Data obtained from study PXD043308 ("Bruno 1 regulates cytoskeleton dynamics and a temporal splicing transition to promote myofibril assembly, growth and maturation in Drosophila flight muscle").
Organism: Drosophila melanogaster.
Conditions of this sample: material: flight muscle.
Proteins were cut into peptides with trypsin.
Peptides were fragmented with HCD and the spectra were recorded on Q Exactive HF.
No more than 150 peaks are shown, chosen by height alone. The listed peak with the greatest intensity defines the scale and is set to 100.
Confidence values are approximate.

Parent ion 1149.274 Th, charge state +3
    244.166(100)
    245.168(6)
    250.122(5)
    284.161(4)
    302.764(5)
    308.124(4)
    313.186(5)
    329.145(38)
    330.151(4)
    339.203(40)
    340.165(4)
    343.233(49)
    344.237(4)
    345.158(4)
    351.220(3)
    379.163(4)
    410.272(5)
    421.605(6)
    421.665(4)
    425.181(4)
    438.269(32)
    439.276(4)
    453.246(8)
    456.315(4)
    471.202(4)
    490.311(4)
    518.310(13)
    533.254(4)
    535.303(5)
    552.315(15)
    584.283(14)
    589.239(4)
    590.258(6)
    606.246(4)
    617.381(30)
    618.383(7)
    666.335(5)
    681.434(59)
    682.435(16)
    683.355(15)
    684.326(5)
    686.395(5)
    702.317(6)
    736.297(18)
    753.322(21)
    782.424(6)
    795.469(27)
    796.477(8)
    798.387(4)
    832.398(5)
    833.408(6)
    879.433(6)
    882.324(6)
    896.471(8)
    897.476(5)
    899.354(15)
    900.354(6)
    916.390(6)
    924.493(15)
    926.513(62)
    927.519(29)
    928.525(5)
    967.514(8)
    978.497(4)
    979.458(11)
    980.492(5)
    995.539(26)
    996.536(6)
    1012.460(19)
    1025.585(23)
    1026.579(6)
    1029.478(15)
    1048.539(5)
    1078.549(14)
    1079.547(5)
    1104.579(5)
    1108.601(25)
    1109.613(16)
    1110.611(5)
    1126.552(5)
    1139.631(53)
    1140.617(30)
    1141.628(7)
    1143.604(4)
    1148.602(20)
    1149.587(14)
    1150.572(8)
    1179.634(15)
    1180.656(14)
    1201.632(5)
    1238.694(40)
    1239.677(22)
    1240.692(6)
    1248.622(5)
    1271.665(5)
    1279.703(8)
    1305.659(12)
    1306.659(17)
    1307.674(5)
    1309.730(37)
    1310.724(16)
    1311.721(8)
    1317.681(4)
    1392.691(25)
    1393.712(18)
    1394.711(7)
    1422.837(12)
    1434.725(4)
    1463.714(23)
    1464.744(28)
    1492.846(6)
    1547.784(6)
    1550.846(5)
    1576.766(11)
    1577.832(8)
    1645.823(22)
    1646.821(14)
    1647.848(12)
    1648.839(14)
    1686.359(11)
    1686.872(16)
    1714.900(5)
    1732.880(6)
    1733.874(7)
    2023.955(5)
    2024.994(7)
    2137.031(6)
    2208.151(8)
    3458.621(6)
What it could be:
* DNVFNYYIPLHGLVSYGALAVNVMNPQIVPK (99%)
Bonds covered: 19 of 30; From protein: GEO09659p1 (Dmel\CG13220, Q6NP72); Protein positions: 24-54; Taxon: Drosophila melanogaster; Order not fixed by the main ion series: D1-V3, F4-N5, P9-V14, G17-A18, P26-Q27, P30-K31
Identified fragments: 244.166 [y2+ +PK]; 343.233 [y3+ +V]; 456.315 [y4+ +I]; 681.434 [y6+ +PQ]; 795.469 [y7+ +N]; 926.513 [y8+ +M]; 1025.585 [y9+ +V]; 1139.631 [y10+ +N]; 1238.694 [y11+ +V]; 1309.730 [y12+ +A]; 1422.837 [y13+ +L]; 1550.846 [y15+ +GA]; 329.145 [b3+ +DNV]; 590.258 [b5+ +FN]; 753.322 [b6+ +Y]; 916.390 [b7+ +Y]; 1029.478 [b8+ +I]; 1645.823 [b14+]; 1732.880 [b15+ +S]; 2023.955 [b18+ +YGA]; 2208.151 [b20+ +LA]; 1104.579 [b20++]; 736.297 [b6-NH3+]; 899.354 [b7-NH3+]; 1012.460 [b8-NH3+]; 1317.681 [b24-NH3++]; 1143.604 [precursor-NH3+++]; 308.124 [SYG internal]; 313.186 [VNV internal]; 339.203 [PQI internal]; 340.165 [NPQ internal]; 345.158 [NVM internal]; 379.163 [SYGA internal]; 425.181 [FNY internal]; 438.269 [PQIV internal]; 453.246 [NPQI internal]; 471.202 [MNPQ internal]; 518.310 [PLHGL internal]; 617.381 [PLHGLV internal]; 245.168 [y2+ M+1]; 330.151 [b3+ M+1]; 344.237 [y3+ M+1]; 439.276 [PQIV internal M+1]; 618.383 [PLHGLV internal M+1]; 682.435 [y6+ M+1]; 796.477 [y7+ M+1]; 900.354 [b7-NH3+ M+1]; 927.519 [y8+ M+1]; 928.525 [y8+ M+2]; 1310.724 [y12+ M+1]; 1311.721 [y12+ M+2]; 1646.821 [b14+ M+1]; 1733.874 [b15+ M+1]